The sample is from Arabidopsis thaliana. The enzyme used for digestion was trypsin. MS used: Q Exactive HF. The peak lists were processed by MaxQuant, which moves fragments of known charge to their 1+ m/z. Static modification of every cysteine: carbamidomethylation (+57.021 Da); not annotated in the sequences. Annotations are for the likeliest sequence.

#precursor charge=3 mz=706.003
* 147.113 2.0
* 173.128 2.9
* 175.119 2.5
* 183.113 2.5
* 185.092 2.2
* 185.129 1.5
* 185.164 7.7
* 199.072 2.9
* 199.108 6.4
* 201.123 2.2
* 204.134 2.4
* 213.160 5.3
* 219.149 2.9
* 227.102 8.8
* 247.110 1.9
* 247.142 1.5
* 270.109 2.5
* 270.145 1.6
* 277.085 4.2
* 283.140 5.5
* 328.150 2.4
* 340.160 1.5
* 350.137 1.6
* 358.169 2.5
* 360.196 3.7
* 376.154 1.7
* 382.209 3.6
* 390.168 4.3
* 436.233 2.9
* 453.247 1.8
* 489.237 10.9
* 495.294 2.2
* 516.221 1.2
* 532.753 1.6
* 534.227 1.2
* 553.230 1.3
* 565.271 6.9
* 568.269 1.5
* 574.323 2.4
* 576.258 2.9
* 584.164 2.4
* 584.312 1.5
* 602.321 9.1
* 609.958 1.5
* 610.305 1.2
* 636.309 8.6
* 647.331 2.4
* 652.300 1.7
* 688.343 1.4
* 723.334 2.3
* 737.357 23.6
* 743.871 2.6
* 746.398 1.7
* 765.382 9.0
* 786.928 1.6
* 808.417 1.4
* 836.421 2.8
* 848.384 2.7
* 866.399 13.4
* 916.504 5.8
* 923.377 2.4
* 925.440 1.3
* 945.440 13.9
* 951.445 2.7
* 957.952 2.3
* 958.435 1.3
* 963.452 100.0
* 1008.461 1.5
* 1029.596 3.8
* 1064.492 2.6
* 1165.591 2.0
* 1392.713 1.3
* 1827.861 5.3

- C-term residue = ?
  Residue: arginine (R).

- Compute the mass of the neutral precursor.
  2114.987 Da, calculated as (m/z − 1.00728) × 3.

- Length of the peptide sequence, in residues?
  18 residues in total.

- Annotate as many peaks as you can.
  y1 (175.119), a2 (185.164), int TP (199.108), b2 (213.160), int PE (227.102), int VM(ox) (247.110), int M(ox)E (277.085), y4^2 (283.140), int TPE (328.150), int YAD (350.137), b3 (360.196), int VM(ox)E (376.154), int M(ox)EL (390.168), y3 (436.233), b4 (489.237), y9^2 (532.753), int M(ox)ELY (553.230), y4 (565.271), a5 (574.323), b5-18 (584.312), b5 (602.321), y5 (636.309), y6 (737.357), b6 (765.382), b7 (836.421), y7-18 (848.384), y7 (866.399), y8-18 (945.440), b8 (951.445), y8 (963.452), y9 (1064.492)

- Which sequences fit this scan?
  IVM(ox)ELYADTTPETAENFR 0.99

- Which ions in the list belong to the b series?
  b2, b3, b4, b5, b6, b7 and b8.

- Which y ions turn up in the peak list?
  y1, y3, y4, y5, y6, y7, y8 and y9.

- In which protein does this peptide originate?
  Peptidyl-prolyl cis-trans isomerase CYP19-1 (CYP19-1, Q38900), residues 21 to 38.